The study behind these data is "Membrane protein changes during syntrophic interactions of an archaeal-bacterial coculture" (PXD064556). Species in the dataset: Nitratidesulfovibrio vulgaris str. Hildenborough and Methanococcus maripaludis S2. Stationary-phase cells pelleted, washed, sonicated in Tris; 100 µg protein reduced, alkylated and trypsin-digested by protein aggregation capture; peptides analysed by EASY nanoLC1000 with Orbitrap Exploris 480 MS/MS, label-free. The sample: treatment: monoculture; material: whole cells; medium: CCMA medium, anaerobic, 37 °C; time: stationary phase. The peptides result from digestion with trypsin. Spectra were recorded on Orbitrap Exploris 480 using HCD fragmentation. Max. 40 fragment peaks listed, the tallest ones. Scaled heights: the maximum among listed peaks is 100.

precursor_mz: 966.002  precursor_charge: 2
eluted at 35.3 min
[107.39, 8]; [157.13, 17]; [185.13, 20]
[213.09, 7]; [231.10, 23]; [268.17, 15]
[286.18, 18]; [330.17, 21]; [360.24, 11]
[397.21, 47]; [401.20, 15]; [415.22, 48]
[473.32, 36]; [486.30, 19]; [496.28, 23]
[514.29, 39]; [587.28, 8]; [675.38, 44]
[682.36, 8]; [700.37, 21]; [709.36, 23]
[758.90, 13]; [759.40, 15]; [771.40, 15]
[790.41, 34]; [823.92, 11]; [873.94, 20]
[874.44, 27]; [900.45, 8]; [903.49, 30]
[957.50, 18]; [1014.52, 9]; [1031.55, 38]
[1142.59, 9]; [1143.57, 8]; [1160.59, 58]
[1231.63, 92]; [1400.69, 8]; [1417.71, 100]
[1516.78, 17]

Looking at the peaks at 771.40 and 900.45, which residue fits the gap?
The gap amounts to 129.05; the matching residue is glutamate (E) at residue mass 129.04.

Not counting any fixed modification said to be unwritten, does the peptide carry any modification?
No, there is none to report.

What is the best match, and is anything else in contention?
- ALTEVWAEQLDSDLGRK [confident]

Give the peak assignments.
157.13 [a2]; 185.13 [b2]; 213.09 [internal TE-H2O]; 231.10 [internal TE]; 268.17 [b3-H2O]; 286.18 [b3]; 330.17 [internal TEV]; 360.24 [y3]; 397.21 [b4-H2O]; 415.22 [b4]; 473.32 [y4]; 496.28 [b5-H2O]; 514.29 [b5]; 675.38 [y6]; 682.36 [b6-H2O]; 700.37 [b6]; 709.36 [y12++]; 758.90 [y13++]; 759.40 [y13++ 13C]; 771.40 [b7]; 790.41 [y7]; 873.94 [y15++]; 874.44 [y15++ 13C]; 900.45 [b8]; 903.49 [y8]; 1014.52 [y9-NH3]; 1031.55 [y9]; 1142.59 [y10-H2O]; 1143.57 [y10-NH3]; 1160.59 [y10]; 1231.63 [y11]; 1400.69 [y12-NH3]; 1417.71 [y12]; 1516.78 [y13]

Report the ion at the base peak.
m/z 1417.71 is y12: the last 12 residues (WAEQLDSDLGRK), charge 1+.

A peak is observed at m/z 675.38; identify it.
At m/z 675.38 the ion is y6, which denotes the last 6 residues (SDLGRK), charge 1+.